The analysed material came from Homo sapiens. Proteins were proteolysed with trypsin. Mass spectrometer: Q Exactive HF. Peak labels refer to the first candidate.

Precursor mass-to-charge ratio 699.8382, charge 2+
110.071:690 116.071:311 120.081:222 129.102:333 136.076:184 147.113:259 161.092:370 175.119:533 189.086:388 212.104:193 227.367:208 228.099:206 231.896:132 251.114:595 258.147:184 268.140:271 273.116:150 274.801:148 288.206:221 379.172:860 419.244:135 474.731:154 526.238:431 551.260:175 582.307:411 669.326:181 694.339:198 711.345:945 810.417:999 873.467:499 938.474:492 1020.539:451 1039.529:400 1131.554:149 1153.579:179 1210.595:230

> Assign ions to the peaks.
136.076 [imm Y], 161.092 [a2], 175.119 [y1], 189.086 [b2], 228.099 [b3-H2O], 288.206 [y2], 419.244 [y3], 582.307 [y4], 711.345 [y5], 810.417 [y6], 938.474 [y7], 1039.529 [y8], 1153.579 [y9], 1210.595 [y10]

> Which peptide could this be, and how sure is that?
STGNTQVEYMIR [near certain]